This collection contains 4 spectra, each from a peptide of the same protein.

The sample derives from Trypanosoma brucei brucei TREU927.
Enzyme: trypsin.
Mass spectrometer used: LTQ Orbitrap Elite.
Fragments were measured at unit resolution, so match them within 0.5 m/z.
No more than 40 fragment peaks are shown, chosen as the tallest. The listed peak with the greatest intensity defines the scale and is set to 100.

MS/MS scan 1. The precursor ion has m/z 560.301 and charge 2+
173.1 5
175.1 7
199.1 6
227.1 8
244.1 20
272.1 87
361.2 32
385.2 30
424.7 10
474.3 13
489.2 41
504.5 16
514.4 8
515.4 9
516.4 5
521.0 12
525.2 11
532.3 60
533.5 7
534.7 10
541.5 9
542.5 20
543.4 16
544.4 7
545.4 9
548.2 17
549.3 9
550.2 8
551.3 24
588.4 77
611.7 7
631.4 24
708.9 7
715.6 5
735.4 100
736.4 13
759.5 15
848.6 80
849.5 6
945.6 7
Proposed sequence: DGVLFVQWR
Reliability: 99%
Explained peaks:
173.1 5 b2
175.1 7 y1
199.1 6 ?
227.1 8 ?
244.1 20 a3
272.1 87 b3
361.2 32 y2
385.2 30 b4
424.7 10 y6++
474.3 13 y7++
489.2 41 y3
504.5 16 ?
514.4 8 b5-H2O
515.4 9 ?
516.4 5 ?
521.0 12 ?
525.2 11 ?
532.3 60 b5
533.5 7 ?
534.7 10 ?
541.5 9 ?
542.5 20 ?
543.4 16 ?
544.4 7 ?
545.4 9 ?
548.2 17 ?
549.3 9 ?
550.2 8 ?
551.3 24 parent-H2O++
588.4 77 y4
611.7 7 ?
631.4 24 b6
708.9 7 ?
715.6 5 ?
735.4 100 y5
736.4 13 y5 M+1
759.5 15 b7
848.6 80 y6
849.5 6 y6 M+1
945.6 7 b8

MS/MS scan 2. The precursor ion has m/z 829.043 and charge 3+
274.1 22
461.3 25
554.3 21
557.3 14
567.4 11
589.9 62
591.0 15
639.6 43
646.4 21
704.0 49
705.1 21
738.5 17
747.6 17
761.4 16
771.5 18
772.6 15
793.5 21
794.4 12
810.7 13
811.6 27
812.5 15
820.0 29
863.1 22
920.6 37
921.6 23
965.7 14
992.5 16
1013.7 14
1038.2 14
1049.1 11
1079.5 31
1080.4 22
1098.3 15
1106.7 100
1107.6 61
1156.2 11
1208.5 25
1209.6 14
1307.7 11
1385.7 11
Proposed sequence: LGDRDVHQWAVESC(cam)ADGEADVR
Reliability: 99%
Explained peaks:
274.1 22 y2
461.3 25 b8++
554.3 21 b9++
557.3 14 b5
567.4 11 ?
589.9 62 b10++
591.0 15 ?
639.6 43 b11++
646.4 21 y6
704.0 49 b12++
705.1 21 ?
738.5 17 ?
747.6 17 b13++
761.4 16 y7
771.5 18 ?
772.6 15 ?
793.5 21 b7
794.4 12 b7 M+1
810.7 13 ?
811.6 27 ?
812.5 15 ?
820.0 29 ?
863.1 22 b15++
920.6 37 b16++
921.6 23 ?
965.7 14 ?
992.5 16 y9
1013.7 14 b18++ or y18-H2O++
1038.2 14 ?
1049.1 11 b19++
1079.5 31 y10
1080.4 22 y10 M+1
1098.3 15 ?
1106.7 100 b20++
1107.6 61 ?
1156.2 11 b21++
1208.5 25 y11
1209.6 14 y11 M+1
1307.7 11 y12
1385.7 11 ?

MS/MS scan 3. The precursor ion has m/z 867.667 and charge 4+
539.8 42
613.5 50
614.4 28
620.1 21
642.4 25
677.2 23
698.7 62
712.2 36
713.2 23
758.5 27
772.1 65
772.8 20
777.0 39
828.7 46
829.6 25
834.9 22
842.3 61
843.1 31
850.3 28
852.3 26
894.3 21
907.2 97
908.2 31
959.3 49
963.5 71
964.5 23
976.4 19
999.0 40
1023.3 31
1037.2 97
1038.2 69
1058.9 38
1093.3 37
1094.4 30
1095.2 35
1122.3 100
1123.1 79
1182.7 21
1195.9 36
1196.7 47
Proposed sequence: AVRPPELSDLFGIFLEMEANYVHEDYC(cam)PR
Reliability: 99%
Explained peaks:
539.8 42 b10++
613.5 50 b11++
614.4 28 ?
620.1 21 y9++
642.4 25 ?
677.2 23 ?
698.7 62 b13++
712.2 36 ?
713.2 23 ?
758.5 27 ?
772.1 65 b14++
772.8 20 ?
777.0 39 ?
828.7 46 b15++
829.6 25 ?
834.9 22 ?
842.3 61 ?
843.1 31 ?
850.3 28 b8
852.3 26 ?
894.3 21 ?
907.2 97 y14++
908.2 31 ?
959.3 49 ?
963.5 71 y15++
964.5 23 ?
976.4 19 y7
999.0 40 ?
1023.3 31 b18++
1037.2 97 y16++
1038.2 69 ?
1058.9 38 b19++
1093.3 37 y17++
1094.4 30 ?
1095.2 35 ?
1122.3 100 y18++
1123.1 79 ?
1182.7 21 ?
1195.9 36 y19++
1196.7 47 ?

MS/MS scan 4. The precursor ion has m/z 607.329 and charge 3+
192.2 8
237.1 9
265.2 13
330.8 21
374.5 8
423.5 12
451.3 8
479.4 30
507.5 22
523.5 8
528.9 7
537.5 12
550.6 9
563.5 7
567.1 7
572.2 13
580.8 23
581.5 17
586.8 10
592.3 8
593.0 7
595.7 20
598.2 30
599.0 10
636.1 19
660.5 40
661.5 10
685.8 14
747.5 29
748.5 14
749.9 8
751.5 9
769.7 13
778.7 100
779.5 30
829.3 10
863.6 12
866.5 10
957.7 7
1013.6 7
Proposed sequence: YTGEVNKAPLSPLQFR
Reliability: 99%
Explained peaks:
192.2 8 ?
237.1 9 a2
265.2 13 b2
330.8 21 y5++
374.5 8 y6++
423.5 12 b8-H2O++
451.3 8 b4
479.4 30 y8++
507.5 22 ?
523.5 8 ?
528.9 7 ?
537.5 12 b10++
550.6 9 ?
563.5 7 y4
567.1 7 ?
572.2 13 ?
580.8 23 b11++
581.5 17 ?
586.8 10 ?
592.3 8 ?
593.0 7 ?
595.7 20 ?
598.2 30 ?
599.0 10 ?
636.1 19 y11++
660.5 40 y5
661.5 10 y5 M+1
685.8 14 b13++ or y12++
747.5 29 y6
748.5 14 y6 M+1
749.9 8 ?
751.5 9 ?
769.7 13 y14-H2O++
778.7 100 y14++
779.5 30 ?
829.3 10 y15++
863.6 12 b8
866.5 10 ?
957.7 7 y8
1013.6 7 ?

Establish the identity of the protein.
Uncharacterized protein (Tb08.5H5.480, Q57UJ2).